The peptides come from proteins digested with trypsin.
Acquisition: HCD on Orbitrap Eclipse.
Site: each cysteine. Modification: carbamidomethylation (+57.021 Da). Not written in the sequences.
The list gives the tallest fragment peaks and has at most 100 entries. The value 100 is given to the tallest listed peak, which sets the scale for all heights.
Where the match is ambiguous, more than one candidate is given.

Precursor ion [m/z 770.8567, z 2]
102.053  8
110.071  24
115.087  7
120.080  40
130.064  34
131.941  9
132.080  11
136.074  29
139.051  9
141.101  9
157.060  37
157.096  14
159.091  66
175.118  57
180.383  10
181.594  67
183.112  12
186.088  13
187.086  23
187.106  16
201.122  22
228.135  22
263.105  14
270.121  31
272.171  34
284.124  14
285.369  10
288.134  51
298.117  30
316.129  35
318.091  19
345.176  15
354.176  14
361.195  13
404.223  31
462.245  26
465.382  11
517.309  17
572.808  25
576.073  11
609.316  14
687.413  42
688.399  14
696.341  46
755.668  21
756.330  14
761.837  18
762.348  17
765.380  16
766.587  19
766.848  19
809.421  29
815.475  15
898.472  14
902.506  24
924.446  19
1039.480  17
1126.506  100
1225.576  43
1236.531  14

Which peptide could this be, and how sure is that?
1. EWVSDDISFTWR | 99%

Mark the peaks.
1126.506,y9
159.091,imm(W)
175.118,y1
288.134,a2
696.341,y5
1225.576,y10
120.080,imm(F)
316.129,b2
298.117,b2-18
809.421,y6
462.245,y3
201.122,int IS
924.446,y7
318.091,int SDD
761.837,precursor-18^2
762.348,precursor-17^2
1039.480,y8
187.106,int VS
609.316,y4
361.195,y2
183.112,int IS-18
102.053,a1

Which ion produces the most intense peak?
What appears at m/z 1126.506 is y9, namely the last 9 residues (SDDISFTWR), charge 1+.